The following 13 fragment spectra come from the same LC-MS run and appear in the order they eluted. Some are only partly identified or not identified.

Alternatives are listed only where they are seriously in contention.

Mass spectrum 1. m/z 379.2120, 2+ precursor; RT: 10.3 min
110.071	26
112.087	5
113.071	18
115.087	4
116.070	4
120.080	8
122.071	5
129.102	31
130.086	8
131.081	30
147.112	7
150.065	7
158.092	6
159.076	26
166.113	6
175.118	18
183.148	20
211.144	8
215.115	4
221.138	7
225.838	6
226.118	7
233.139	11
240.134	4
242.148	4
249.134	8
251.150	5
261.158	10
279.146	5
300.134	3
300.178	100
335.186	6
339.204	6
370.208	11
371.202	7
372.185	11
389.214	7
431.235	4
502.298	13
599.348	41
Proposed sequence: GTPLQNK
Confidence: very high, 99%
Could also be: n/a
Peak identities: y1-18 = 129.102; y1-17 = 130.086; a2 = 131.081; y1 = 147.112; b2 = 159.076; PL-28 internal = 183.148; PL internal = 211.144; LQ internal = 242.148; y2 = 261.158; y5^2+ = 300.178; PLQ internal = 339.204; precursor-18^2+ = 370.208; y3-18 = 371.202; y3-17 = 372.185; y3 = 389.214; y4 = 502.298; y5 = 599.348

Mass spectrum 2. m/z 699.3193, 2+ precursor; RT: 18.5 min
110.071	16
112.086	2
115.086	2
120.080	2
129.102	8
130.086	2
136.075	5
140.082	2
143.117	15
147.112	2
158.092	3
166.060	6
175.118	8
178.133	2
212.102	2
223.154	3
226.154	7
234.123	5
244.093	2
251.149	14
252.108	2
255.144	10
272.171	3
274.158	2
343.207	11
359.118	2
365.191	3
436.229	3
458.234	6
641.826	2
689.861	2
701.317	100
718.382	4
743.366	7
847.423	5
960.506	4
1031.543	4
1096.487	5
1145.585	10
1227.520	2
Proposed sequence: [Carbamidomethyl]-LMAEDEEGYRK
Confidence: low, 40%
Could also be: another sequence or form - low, 60%
Peak identities: imm. R-17 = 112.086; y1-18 = 129.102; y1-17 = 130.086; imm. Y = 136.075; a1 = 143.117; y1 = 147.112; a2 = 274.158; y9 = 1096.487; y10 = 1227.520

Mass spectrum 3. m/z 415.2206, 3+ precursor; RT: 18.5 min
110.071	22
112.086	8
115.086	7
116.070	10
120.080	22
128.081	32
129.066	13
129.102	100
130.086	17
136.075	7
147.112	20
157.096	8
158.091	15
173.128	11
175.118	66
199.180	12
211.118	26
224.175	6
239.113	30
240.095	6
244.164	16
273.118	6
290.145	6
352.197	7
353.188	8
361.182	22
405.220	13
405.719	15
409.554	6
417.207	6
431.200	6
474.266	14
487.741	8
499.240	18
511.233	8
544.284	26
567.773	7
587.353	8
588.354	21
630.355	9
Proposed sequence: GVLLT[Dehydrated]DGSEKDK
Confidence: very low, 10%
Could also be: GVLLTD[Dehydrated]GSEKDK - very low, 10%; GVLLTDGSEKD[Dehydrated]K - very low, 10%; GVLLTDGS[Dehydrated]EKDK - very low, 5%; another sequence or form - moderate, 65%
Peak identities under the best match: a2 = 129.102; y1-17 = 130.086; y1 = 147.112; b2 = 157.096; y8^2+ = 431.200; y9^2+ = 487.741; y10^2+ = 544.284

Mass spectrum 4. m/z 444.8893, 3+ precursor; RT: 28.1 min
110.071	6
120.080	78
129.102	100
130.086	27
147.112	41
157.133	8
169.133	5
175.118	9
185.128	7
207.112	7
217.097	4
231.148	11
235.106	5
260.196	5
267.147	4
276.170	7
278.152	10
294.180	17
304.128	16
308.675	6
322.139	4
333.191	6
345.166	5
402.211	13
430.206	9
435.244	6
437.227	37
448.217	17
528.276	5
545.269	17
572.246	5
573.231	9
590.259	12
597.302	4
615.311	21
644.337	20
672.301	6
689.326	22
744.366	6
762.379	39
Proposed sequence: KFGDPVVQSD[Dehydrated]MK
Confidence: low, 50%
Could also be: KFGDPVVQS[Dehydrated]DMK - very low, 35%
Peak identities under the best match: imm. F = 120.080; y1-18 = 129.102; y1-17 = 130.086; y1 = 147.112; b2 = 276.170; y2 = 278.152; b3 = 333.191; y6^2+ = 345.166; b4-18 = 430.206; b4 = 448.217; b5 = 545.269; y5-18 = 572.246; y5-17 = 573.231; y5 = 590.259; b6 = 644.337; y6-17 = 672.301; y6 = 689.326

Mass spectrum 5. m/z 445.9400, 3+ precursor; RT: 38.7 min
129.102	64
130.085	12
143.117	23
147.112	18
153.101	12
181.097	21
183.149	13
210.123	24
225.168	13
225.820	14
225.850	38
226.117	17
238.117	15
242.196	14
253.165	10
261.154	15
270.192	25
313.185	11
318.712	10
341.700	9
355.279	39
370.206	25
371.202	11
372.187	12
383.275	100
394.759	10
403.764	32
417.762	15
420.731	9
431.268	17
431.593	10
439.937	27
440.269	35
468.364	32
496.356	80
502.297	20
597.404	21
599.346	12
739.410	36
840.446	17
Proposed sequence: RILLTGT[Dehydrated]PLQNK
Confidence: low, 45%
Could also be: RLLLTGT[Dehydrated]PLQNK - low, 45%; another sequence or form - very low, 10%
Peak identities under the best match: y1-18 = 129.102; y1-17 = 130.085; y1 = 147.112; T[Dehydrated]P-28 internal = 153.101; T[Dehydrated]P internal = 181.097; GT[Dehydrated]P internal = 238.117; a2 = 242.196; b2-17 = 253.165; y2 = 261.154; b2 = 270.192; b6-18^2+ = 318.712; y6^2+ = 341.700; a3 = 355.279; y7^2+ = 370.206; y3-18 = 371.202; y3-17 = 372.187; b3 = 383.275; b8^2+ = 417.762; y8^2+ = 420.731; precursor-18^3+ = 439.937; precursor-17^3+ = 440.269; a4 = 468.364; b4 = 496.356; y4 = 502.297; b5 = 597.404; y5 = 599.346; y7 = 739.410; y8 = 840.446

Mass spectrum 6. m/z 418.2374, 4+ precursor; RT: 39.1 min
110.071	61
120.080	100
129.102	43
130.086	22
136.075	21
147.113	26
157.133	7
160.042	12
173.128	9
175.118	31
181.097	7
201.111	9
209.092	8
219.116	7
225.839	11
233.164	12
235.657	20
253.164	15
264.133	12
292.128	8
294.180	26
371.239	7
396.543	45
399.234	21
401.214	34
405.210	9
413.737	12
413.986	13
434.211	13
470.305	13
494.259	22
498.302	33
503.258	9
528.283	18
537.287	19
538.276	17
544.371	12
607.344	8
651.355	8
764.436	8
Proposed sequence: LREVVET[Dehydrated]PLLHPER
Confidence: low, 60%
Could also be: LREVVE[Dehydrated]TPLLHPER - very low, 30%
Peak identities under the best match: imm. H = 110.071; y1 = 175.118; y3^2+ = 201.111; b2-17 = 253.164; T[Dehydrated]PL internal = 294.180; a3 = 371.239; b3 = 399.234; y3 = 401.214; precursor-18^4+ = 413.737; precursor-17^4+ = 413.986; a4 = 470.305; b4 = 498.302; y9-18^2+ = 528.283; y9^2+ = 537.287; y4 = 538.276; y5 = 651.355; y6 = 764.436

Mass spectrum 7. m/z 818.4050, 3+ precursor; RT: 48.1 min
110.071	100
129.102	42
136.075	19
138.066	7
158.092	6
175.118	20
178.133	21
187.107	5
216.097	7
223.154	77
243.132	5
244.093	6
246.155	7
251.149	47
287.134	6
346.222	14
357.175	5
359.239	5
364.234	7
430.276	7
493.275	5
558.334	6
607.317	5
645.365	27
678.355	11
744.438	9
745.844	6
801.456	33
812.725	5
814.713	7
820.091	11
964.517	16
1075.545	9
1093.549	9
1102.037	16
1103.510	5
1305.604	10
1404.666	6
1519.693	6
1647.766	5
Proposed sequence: HIIENAKQDVDD[Dehydrated]EYGVSQALAR
Confidence: very low, 35%
Could also be: HIIENAKQDVD[Dehydrated]DEYGVSQALAR - very low, 35%; HIIENAKQDVDDE[Dehydrated]YGVSQALAR - very low, 15%
Peak identities under the best match: imm. H = 110.071; imm. Y = 136.075; y1-17 = 158.092; y1 = 175.118; VS internal = 187.107; SQ internal = 216.097; a2 = 223.154; IE internal = 243.132; EN internal = 244.093; y2 = 246.155; b2 = 251.149; SQA internal = 287.134; b3-18 = 346.222; IEN internal = 357.175; y3 = 359.239; b3 = 364.234; y4 = 430.276; b4 = 493.275; y5 = 558.334; b5 = 607.317; y6 = 645.365; b6 = 678.355; y7 = 744.438; y8 = 801.456; precursor-17^3+ = 812.725; y9 = 964.517; y10-18 = 1075.545; y20^2+ = 1102.037; y12 = 1305.604; y13 = 1404.666; y14 = 1519.693; y15 = 1647.766

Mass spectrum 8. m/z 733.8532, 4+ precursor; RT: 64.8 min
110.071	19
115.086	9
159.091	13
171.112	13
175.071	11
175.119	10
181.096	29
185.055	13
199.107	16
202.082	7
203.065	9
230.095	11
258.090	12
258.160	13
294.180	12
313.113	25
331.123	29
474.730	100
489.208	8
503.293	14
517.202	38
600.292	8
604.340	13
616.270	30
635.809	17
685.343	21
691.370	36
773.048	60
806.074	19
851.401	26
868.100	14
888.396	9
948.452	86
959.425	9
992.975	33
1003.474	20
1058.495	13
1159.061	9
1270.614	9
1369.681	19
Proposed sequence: N[Deamidated]SQWVPTLPNSSHHLDAVPC[Carbamidomethyl]STTINR
Confidence: high, 85%
Could also be: another sequence or form - very low, 15%
Peak identities: imm. H = 110.071; imm. W = 159.091; AV internal = 171.112; a2 = 175.071; y1 = 175.119; PT-18 internal = 181.096; b2-18 = 185.055; PT internal = 199.107; NS internal = 202.082; b2 = 203.065; PC[Carbamidomethyl]-28 internal = 230.095; PC[Carbamidomethyl] internal = 258.090; b3-18 = 313.113; b3 = 331.123; y8^2+ = 474.730; a4 = 489.208; y4 = 503.293; b4 = 517.202; y5 = 604.340; b5 = 616.270; y6 = 691.370; y21^3+ = 773.048; y22^3+ = 806.074; y7 = 851.401; y23^3+ = 868.100; y8 = 948.452; b18^2+ = 992.975; y18^2+ = 1003.474; y21^2+ = 1159.061

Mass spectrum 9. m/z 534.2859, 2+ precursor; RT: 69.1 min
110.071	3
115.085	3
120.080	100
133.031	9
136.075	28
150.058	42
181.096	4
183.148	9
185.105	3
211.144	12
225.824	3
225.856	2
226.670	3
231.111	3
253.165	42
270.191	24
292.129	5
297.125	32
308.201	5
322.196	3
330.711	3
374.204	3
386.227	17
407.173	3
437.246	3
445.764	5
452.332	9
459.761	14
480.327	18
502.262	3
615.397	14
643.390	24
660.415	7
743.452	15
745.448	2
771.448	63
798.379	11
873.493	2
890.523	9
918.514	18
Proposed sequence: LRPLYQFM
Confidence: very high, 98%
Could also be: n/a
Peak identities: imm. F = 120.080; imm. Y = 136.075; y1 = 150.058; PL-28 internal = 183.148; PL internal = 211.144; b2-17 = 253.165; b2 = 270.191; YQ internal = 292.129; y2 = 297.125; b5^2+ = 322.196; PLY internal = 374.204; b6^2+ = 386.227; y3-18 = 407.173; a4 = 452.332; b7^2+ = 459.761; b4 = 480.327; PLYQ internal = 502.262; a5 = 615.397; b5 = 643.390; a6 = 743.452; b6 = 771.448; y6 = 798.379; a7 = 890.523; b7 = 918.514

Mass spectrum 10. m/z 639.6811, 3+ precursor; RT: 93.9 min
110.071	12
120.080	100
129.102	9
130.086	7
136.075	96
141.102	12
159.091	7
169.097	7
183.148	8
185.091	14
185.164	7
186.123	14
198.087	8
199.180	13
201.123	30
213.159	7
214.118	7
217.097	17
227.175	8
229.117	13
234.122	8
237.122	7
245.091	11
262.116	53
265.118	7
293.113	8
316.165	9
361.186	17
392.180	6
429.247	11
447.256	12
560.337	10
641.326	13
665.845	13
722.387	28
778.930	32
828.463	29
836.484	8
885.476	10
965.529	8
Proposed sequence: FNVLLTTYEYIIK[Carbamidomethyl]DK
Confidence: low, 60%
Could also be: FNVLLTTYEYIIKD[Carbamidomethyl]K - very low, 15%; another sequence or form - very low, 25%
Peak identities under the best match: imm. F = 120.080; y1-18 = 129.102; y1-17 = 130.086; imm. Y = 136.075; VL-28 internal = 185.164; NV-28 internal = 186.123; LL-28 internal = 199.180; VL internal = 213.159; NV internal = 214.118; LL internal = 227.175; a2 = 234.122; TY-28 internal = 237.122; b2-17 = 245.091; b2 = 262.116; TY internal = 265.118; YE internal = 293.113; b3 = 361.186; y3-18 = 429.247; y3 = 447.256; y4 = 560.337; y10^2+ = 665.845; y11^2+ = 722.387; y12^2+ = 778.930; y6 = 836.484; y14^2+ = 885.476; y7 = 965.529

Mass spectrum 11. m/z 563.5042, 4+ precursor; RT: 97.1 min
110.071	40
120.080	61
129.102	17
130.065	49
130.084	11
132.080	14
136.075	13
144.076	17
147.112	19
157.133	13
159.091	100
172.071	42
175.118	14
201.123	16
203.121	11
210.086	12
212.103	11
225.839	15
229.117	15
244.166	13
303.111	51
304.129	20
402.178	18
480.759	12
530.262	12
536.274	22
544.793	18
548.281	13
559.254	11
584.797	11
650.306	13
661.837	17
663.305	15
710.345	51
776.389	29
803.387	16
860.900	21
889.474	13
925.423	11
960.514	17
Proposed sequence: NGMVEDWD[Dehydrated]SFQAILDHTYK
Confidence: high, 85%
Could also be: another sequence or form - very low, 15%
Peak identities: imm. H = 110.071; imm. F = 120.080; y1-18 = 129.102; y1-17 = 130.084; imm. Y = 136.075; a2 = 144.076; y1 = 147.112; imm. W = 159.091; b2 = 172.071; VE-28 internal = 201.123; VE internal = 229.117; b3 = 303.111; b4 = 402.178; y8^2+ = 480.759; y9-17^2+ = 536.274; y9^2+ = 544.793; y4 = 548.281; precursor-17^4+ = 559.254; y16^3+ = 650.306; y11^2+ = 661.837; y5 = 663.305; y12^2+ = 710.345; y6 = 776.389; y13^2+ = 803.387; y14^2+ = 860.900; y7 = 889.474; y15^2+ = 925.423; y8 = 960.514

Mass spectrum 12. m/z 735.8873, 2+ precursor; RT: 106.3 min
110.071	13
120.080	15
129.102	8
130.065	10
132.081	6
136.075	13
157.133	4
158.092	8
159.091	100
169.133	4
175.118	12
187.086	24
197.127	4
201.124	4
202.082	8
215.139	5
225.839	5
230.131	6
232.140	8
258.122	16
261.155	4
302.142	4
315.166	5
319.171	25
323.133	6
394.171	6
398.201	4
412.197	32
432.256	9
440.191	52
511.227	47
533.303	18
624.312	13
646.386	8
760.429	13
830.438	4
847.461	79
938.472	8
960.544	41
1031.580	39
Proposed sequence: [Glu->pyro-Glu]-EAAWAISNLTISGR
Confidence: moderate, 75%
Could also be: another sequence or form - very low, 25%
Peak identities: y1-17 = 158.092; imm. W = 159.091; y1 = 175.118; LT-18 internal = 197.127; IS internal = 201.124; SN internal = 202.082; LT internal = 215.139; y2 = 232.140; AW internal = 258.122; y3-17 = 302.142; ISN internal = 315.166; y3 = 319.171; a4 = 412.197; y4 = 432.256; b4 = 440.191; b5 = 511.227; y5 = 533.303; b6 = 624.312; y6 = 646.386; y7 = 760.429; y8-17 = 830.438; y8 = 847.461; b9 = 938.472; y9 = 960.544; y10 = 1031.580

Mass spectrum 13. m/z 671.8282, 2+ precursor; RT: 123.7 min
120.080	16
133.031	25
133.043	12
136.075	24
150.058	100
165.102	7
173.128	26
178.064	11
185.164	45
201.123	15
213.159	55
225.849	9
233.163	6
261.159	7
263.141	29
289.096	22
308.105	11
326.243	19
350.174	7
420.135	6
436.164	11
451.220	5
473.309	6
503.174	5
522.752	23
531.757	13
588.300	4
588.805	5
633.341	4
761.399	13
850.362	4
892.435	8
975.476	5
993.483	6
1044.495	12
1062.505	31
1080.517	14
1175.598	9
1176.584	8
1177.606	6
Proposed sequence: VLLFC[Carbamidomethyl]QMTSLM
Confidence: very high, 99%
Could also be: n/a
Peak identities: imm. F = 120.080; imm. C(cam) = 133.043; y1 = 150.058; SL-28 internal = 173.128; a2 = 185.164; SL internal = 201.123; b2 = 213.159; LF-28 internal = 233.163; LF internal = 261.159; y2 = 263.141; C[Carbamidomethyl]Q internal = 289.096; FC[Carbamidomethyl] internal = 308.105; b3 = 326.243; y3 = 350.174; C[Carbamidomethyl]QM internal = 420.135; FC[Carbamidomethyl]Q internal = 436.164; y4 = 451.220; b4 = 473.309; b5 = 633.341; b6 = 761.399; b7 = 892.435; b8-18 = 975.476; b8 = 993.483; b9-18 = 1062.505; b9 = 1080.517; b10-18 = 1175.598; b10-17 = 1176.584

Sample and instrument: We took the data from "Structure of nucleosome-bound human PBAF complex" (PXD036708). Sample source (organism): Homo sapiens. Sample conditions: strain: Expi293F; material: purified recombinant PBAF complex bound to acetylated nucleosome; treatment: DSS cross-linking with ADP-BeF3. The peptides result from digestion with trypsin. Acquisition: HCD on Q Exactive.